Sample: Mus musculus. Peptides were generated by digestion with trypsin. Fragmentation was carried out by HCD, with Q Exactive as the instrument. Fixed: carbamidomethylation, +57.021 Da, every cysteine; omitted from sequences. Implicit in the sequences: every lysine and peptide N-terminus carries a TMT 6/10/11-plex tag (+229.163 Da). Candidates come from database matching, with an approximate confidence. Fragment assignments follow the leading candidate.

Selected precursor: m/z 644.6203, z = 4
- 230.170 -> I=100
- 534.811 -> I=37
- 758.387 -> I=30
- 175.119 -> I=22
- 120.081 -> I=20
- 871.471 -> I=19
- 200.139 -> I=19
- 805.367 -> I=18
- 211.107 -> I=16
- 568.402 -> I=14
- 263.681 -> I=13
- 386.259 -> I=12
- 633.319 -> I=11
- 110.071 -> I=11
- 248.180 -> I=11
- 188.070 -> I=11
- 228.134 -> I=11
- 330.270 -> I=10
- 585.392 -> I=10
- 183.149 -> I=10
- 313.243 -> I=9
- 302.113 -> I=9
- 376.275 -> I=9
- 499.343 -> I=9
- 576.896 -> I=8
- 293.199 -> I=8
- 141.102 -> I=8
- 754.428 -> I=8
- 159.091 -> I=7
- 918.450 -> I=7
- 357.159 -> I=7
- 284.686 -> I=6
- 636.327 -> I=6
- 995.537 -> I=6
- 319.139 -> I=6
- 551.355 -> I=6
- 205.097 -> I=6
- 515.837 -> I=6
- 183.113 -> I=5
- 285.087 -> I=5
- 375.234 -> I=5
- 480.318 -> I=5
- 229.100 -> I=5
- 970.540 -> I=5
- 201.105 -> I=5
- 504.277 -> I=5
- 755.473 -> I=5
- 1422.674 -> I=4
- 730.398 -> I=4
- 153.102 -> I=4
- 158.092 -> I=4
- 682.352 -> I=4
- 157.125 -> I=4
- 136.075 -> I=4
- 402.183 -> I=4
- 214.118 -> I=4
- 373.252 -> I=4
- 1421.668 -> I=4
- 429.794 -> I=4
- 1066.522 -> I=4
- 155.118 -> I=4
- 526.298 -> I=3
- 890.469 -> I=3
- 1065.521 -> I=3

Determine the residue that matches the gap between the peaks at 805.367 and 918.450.
Difference 113.083, in line with leucine or isoleucine (L/I) (residue mass 113.084).

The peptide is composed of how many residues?
Length: 16 residues.

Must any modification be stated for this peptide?
No reportable modification.

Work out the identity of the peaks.
y1 +R: 175.119
y3 +TV: 375.234
y4 +E: 504.277
y5 +E: 633.319
y7 +GD: 805.367
y8 +L: 918.450
y9 +F: 1065.521
y12 +PMQ: 1421.668
y1-NH3: 158.092
immonium F: 120.081
intact tag: 230.170
y9 isotope: 1066.522
y12 isotope: 1422.674

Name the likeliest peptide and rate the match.
1) KPIKPMQFLGDEETVR (very likely)

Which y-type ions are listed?
y1, y3, y4, y5, y7, y8, y9 and y12.